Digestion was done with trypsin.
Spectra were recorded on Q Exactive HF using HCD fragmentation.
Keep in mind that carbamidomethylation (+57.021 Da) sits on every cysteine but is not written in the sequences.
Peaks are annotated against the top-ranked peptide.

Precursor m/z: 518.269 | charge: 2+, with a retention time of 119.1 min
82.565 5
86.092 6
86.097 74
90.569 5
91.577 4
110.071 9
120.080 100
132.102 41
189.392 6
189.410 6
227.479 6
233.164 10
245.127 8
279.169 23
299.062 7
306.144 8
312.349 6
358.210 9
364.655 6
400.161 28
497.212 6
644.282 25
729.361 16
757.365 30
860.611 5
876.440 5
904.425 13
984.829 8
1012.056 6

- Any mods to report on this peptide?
  No, nothing to report.

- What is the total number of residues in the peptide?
  Length: 8 residues.

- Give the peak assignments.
  132.102 [y1], 279.169 [y2], 400.161 [b3], 497.212 [b4], 644.282 [b5], 757.365 [b6], 904.425 [b7], 876.440 [a7], 245.127 [internal PF], 358.210 [internal PFL], 86.097 [L/I immonium], 110.071 [H immonium], 120.080 [F immonium]

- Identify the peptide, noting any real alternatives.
  1. FDHPFLFI (98%)

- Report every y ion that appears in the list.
  y1 and y2.

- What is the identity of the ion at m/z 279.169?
  That's y2 at m/z 279.169, in other words the last 2 residues (FI), charge 1+.

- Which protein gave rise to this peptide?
  Alpha-1-antitrypsin 1-1 (Serpina1a, P07758, Mus musculus), residues 385 to 392; it is shared, with other genes numbering 3.